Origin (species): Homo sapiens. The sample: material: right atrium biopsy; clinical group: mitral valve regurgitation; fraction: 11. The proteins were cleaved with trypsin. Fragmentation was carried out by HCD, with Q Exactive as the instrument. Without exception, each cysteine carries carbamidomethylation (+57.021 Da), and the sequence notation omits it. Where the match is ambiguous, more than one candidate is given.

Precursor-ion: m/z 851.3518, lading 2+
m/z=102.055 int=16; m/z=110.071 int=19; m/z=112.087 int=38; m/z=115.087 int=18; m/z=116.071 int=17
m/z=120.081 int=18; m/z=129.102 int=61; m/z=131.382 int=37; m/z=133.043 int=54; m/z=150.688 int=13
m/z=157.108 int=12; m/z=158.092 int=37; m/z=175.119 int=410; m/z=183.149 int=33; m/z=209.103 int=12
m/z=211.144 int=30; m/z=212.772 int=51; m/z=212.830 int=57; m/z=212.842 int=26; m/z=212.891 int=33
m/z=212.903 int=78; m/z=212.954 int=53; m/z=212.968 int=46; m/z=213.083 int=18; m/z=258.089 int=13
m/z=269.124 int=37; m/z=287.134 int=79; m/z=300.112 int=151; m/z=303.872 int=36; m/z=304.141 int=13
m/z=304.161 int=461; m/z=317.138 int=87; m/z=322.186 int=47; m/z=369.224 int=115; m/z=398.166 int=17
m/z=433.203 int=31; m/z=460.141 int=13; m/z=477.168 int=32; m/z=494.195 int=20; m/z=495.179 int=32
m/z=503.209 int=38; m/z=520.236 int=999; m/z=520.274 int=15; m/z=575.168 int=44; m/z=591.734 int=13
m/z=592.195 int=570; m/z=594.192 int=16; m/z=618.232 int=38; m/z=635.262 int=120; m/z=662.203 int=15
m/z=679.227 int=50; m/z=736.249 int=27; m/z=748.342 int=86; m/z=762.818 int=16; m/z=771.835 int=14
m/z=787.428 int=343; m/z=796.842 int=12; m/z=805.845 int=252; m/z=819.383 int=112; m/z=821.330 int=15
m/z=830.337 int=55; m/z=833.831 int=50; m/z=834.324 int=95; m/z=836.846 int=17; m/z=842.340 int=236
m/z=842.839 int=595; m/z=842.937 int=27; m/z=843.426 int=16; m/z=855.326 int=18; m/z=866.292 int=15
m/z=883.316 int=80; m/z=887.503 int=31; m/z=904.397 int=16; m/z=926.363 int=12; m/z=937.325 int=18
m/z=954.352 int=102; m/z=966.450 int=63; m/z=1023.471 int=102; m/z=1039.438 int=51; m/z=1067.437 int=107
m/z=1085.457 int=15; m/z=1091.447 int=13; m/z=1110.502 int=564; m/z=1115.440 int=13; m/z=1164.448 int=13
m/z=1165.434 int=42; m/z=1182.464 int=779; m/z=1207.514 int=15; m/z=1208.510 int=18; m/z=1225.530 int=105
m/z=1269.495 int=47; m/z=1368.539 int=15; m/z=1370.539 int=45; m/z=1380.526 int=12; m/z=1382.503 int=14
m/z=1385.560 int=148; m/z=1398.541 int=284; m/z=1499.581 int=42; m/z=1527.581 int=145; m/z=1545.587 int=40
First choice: CRCDSGFALDSEER
P(correct): 0.99
Other contenders: n/a
PTMs: only the fixed ones
Elemental formula: C66H104N22O27S2
Calculated monoisotopic mass: 1700.6883 Da
Share of listed intensity explained: 78%
Cleavages seen: 12 of 13
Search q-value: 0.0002
From protein: Fibrillin-1 (FBN1, P35555)
Position in protein: 1053-1066
Taxon: Homo sapiens
Neutral mass: 1700.689 Da
Order taken from the database: C1-R2
Fragment ions: imm(E) = 102.06 | imm(R-17) = 112.09 | imm(F) = 120.08 | a1 = 133.04 | y1-18 = 157.11 | y1-17 = 158.09 | y1 = 175.12 | y2-17 = 287.13 | b2-17 = 300.11 | y2 = 304.16 | b2 = 317.14 | y3 = 433.20 | b3-17 = 460.14 | b3 = 477.17 | y4-17 = 503.21 | y4 = 520.24 | b4-17 = 575.17 | b10(2+) = 591.73 | b4 = 592.20 | y5-17 = 618.23 | y5 = 635.26 | b5-17 = 662.20 | b5 = 679.23 | b6 = 736.25 | y6 = 748.34 | y13-17(2+) = 762.82 | y7 = 819.38 | parent-18(2+) = 842.34 | parent-17(2+) = 842.84 | a7 = 855.33 | b7-17 = 866.29 | b7 = 883.32 | a8 = 926.36 | b8-17 = 937.33 | b8 = 954.35 | y8 = 966.45 | y9 = 1023.47 | a9 = 1039.44 | b9 = 1067.44 | y10 = 1110.50 | b10-18 = 1164.45 | b10-17 = 1165.43 | b10 = 1182.46 | y11-18 = 1207.51 | y11-17 = 1208.51 | y11 = 1225.53 | b11 = 1269.50 | y12-17 = 1368.54 | a12 = 1370.54 | b12-18 = 1380.53 | y12 = 1385.56 | b12 = 1398.54 | a13 = 1499.58 | b13 = 1527.58